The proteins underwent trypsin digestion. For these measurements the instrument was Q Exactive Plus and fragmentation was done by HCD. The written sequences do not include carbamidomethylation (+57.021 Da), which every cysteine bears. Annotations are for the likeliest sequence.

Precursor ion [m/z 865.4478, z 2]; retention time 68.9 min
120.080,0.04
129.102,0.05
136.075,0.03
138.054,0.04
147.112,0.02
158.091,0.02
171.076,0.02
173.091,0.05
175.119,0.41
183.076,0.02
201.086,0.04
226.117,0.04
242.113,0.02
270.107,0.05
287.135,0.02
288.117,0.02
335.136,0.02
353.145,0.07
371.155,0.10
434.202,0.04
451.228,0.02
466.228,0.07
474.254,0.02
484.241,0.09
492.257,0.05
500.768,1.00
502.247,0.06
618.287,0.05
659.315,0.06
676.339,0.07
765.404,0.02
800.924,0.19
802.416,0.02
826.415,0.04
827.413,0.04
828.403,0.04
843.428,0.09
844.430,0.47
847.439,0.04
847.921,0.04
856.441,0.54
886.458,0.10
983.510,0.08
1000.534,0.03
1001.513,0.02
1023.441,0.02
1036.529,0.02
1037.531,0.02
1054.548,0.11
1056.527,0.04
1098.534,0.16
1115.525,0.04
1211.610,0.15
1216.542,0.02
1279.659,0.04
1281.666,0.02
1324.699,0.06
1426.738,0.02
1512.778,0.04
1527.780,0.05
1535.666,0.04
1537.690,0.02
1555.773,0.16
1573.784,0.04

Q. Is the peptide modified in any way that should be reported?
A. No, nothing to report.

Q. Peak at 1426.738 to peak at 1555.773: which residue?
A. A residue mass of 129.043, that of glutamate (E), matches the observed gap of 129.035.

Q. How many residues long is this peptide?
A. It has 15 residues.

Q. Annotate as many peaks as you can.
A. 500.768: y8^2, 856.441: parent-18^2, 844.430: y7, 175.119: y1, 800.924: y14^2, 1098.534: y9-17, 1555.773: b14, 1211.610: y10-17, 1054.548: b10, 371.155: b4-18, 886.458: b8, 484.241: b5-18, 983.510: b9, 676.339: y5, 1324.699: y11-17, 659.315: y5-17, 502.247: b5, 173.091: a2, 270.107: b3-18, 492.257: b9^2, 1527.780: a14, 226.117: int(PQ), 120.080: imm F, 1512.778: y13-17, 827.413: y7-18 isotope, 434.202: y3-17, 201.086: b2, 826.415: y7-18, 1279.659: b12, 1000.534: y8, 158.091: y1-17, 1037.531: b10-17, 474.254: a5, 451.228: y3, 1426.738: b13, 287.135: y2-17, 288.117: b3, 183.076: b2-18, 1036.529: b10-18, 765.404: y13^2

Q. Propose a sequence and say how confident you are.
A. EASTLIDRPAPQFER
P(correct): 99%
Next best: n/a

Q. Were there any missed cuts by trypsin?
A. None were missed.

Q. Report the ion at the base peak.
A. The identity of the m/z 500.768 peak is y8^2: the last 8 residues (RPAPQFER), charge 2+.